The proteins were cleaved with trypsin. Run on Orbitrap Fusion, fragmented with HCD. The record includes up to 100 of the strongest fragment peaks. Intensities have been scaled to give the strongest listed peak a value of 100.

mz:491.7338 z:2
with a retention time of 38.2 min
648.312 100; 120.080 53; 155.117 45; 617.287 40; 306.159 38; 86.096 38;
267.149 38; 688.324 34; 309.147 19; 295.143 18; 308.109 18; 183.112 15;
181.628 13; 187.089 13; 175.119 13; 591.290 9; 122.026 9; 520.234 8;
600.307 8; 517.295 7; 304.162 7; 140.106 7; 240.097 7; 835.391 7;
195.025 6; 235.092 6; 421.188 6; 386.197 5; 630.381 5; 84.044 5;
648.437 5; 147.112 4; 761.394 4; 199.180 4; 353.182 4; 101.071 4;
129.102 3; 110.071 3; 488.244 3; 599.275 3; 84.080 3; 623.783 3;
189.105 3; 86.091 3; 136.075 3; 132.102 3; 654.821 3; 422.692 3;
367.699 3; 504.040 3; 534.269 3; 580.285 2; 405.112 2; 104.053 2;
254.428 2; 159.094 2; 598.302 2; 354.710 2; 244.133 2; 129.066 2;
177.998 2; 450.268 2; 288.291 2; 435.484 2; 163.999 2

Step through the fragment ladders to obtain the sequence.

The precursor's neutral mass is 981.453 Da, given m/z 491.7338 and charge 2+.

y series, read from the C-terminus, beginning at water plus a proton (19.018):
y1 175.119: +156.101 = R
y2 304.162: +129.043 = E
y4 520.234: +216.072 = maybe D + T, or E + S; order not shown
y5 617.287: +97.053 = P
y6 688.324: +71.037 = A
y7 835.391: +147.067 = F
From the last y ion up to MH+: 147.07 = F

Result: FFAP<216.072>ER, incomplete where a mass is shown.

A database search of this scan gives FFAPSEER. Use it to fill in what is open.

- SE: calculated 216.075, observed 216.072
The whole peptide comes to 981.456 Da, against 981.453 measured.

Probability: 0.99
Fragment matches:
  84.04 E-H2O immonium
  120.08 F immonium
  175.12 y1
  267.15 a2
  295.14 b2
  304.16 y2
  309.15 y5^2
  520.23 y4
  599.28 y5-H2O
  617.29 y5
  688.32 y6
  835.39 y7